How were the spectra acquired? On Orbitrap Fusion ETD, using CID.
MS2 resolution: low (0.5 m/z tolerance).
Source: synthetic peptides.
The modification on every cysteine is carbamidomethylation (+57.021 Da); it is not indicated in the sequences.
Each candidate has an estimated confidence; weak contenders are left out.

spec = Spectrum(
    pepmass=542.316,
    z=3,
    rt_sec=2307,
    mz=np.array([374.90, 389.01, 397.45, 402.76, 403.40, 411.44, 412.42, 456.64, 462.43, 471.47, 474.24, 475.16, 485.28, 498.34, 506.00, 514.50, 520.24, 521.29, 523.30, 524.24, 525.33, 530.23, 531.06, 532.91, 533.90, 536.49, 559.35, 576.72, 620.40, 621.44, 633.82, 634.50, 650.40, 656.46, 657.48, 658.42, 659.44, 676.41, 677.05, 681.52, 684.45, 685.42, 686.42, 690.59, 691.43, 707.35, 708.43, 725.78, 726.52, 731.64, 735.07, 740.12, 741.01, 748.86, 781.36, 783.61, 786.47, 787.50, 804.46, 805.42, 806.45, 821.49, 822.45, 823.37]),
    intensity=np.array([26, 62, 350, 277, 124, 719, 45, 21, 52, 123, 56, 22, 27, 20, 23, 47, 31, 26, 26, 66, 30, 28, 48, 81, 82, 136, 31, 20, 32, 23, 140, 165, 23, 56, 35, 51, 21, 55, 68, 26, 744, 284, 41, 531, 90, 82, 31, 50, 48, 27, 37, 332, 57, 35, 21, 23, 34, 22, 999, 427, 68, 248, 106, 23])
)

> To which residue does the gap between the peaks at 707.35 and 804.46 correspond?
With a residue mass of 97.05, proline (P) matches the gap of 97.11.

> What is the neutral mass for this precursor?
1623.926 Da, from (m/z − 1.00728) × 3.

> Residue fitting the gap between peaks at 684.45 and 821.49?
The gap is 137.04, which matches histidine (H), residue mass 137.06.

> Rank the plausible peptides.
RFLGPLHPSFNLVK, probability 0.99

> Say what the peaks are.
620.40	y5
707.35	y6 +S
804.46	y7 +P
471.47	y8++ +H
474.24	b4
684.45	b6 +PL
821.49	b7 +H
411.44	b7++
633.82	b11++
690.59	b12++ +L
740.12	b13++ +V
536.49	p-H2O+++
475.16	b4 isotope
685.42	b6 isotope
708.43	y6 isotope
805.42	y7 isotope
822.45	b7 isotope

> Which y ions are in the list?
y5, y6, y7 and y8.

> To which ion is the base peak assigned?
The peak at m/z 804.46 is assigned to y7, which represents the last 7 residues (PSFNLVK), charge 1+.

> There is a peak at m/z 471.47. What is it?
m/z 471.47: y8++, the last 8 residues (HPSFNLVK), charge 2+.